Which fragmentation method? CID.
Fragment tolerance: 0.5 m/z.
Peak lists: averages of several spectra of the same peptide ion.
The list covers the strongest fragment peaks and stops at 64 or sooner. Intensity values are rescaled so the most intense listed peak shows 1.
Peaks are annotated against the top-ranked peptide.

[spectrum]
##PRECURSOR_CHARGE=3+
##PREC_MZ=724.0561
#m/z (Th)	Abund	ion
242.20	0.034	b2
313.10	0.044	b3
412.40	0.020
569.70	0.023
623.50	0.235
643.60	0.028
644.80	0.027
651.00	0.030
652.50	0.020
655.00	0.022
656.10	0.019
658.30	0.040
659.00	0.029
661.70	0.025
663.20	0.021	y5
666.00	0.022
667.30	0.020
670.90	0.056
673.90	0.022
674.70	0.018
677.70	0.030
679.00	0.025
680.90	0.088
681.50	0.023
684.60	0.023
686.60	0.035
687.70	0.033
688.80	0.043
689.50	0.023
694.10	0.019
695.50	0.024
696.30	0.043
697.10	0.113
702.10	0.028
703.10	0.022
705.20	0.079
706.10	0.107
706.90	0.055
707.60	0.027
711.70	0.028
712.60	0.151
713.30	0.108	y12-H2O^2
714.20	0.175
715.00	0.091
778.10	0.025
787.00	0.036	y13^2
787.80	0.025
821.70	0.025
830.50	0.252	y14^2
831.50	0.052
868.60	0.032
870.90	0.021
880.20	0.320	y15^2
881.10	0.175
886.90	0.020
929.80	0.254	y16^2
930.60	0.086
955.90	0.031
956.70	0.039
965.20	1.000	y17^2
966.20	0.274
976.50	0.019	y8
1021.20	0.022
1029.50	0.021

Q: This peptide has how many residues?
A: It has 19 residues.

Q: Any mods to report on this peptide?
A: No reportable modification.

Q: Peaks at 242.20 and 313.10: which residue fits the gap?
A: Gap 70.90: alanine (A), residue mass 71.04.

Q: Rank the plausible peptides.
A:
1. LQAVVSEQPNKDVVEQMKK	very high

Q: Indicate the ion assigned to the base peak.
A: You are looking at y17^2 at m/z 965.20, which corresponds to the last 17 residues (AVVSEQPNKDVVEQMKK), charge 2+.

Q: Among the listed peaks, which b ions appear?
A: b2 and b3.